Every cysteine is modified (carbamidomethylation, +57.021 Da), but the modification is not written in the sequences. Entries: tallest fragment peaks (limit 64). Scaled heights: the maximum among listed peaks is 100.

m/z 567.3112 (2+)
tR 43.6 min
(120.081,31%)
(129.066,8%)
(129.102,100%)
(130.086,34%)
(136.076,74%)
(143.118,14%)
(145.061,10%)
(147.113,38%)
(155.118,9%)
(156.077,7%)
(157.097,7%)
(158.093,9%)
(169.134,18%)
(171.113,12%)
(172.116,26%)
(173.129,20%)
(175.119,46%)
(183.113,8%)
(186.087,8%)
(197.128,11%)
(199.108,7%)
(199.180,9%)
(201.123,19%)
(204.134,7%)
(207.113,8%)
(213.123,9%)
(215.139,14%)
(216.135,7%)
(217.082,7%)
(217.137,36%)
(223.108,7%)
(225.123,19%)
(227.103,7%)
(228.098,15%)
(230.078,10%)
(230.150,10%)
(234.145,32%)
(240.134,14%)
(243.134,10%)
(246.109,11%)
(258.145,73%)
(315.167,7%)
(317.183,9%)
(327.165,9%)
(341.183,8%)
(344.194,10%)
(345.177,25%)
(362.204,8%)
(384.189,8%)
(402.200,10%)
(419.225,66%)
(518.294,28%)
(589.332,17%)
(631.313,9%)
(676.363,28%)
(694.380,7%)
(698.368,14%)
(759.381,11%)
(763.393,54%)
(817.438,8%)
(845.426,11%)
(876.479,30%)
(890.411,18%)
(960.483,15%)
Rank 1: SGILSSAVGQSK
Confidence in the match: secure
Chemical formula: C47H84N14O18; Monoisotopic mass: 1132.6088 Da; Error: -0.8 ppm; Bond coverage: 10 of 11; Protein's organism: Treponema denticola; Measured neutral mass: 1132.608 Da
Annotated peaks: 129.102 y1-H2O, 258.145 b3, 419.225 y4, 763.393 y8, 147.113 y1, 130.086 y1-NH3, 234.145 y2, 876.479 y9, 676.363 y7, 518.294 y5, 345.177 y3-NH3, 173.129 int. LS-CO, 201.123 int. LS, 589.332 y6, 228.098 int. SSA-H2O, 143.118 int. GI-CO, 240.134 b3-H2O, 171.113 int. GI, 246.109 int. SSA, 402.200 y4-NH3, 230.150 a3, 344.194 y3-H2O, 145.061 b2, 158.093 int. GQ-CO, 186.087 int. GQ, 183.113 int. LS-H2O, 362.204 y3, 216.135 y2-H2O, 315.167 int. SAVG, 157.097 int. VG

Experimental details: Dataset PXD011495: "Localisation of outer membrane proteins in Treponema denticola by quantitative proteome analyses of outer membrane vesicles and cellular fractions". Source species: Treponema denticola ATCC 35405. Recorded for this sample: strain: ATCC 35405. The sample was digested using trypsin. Instrument for these spectra: Q Exactive.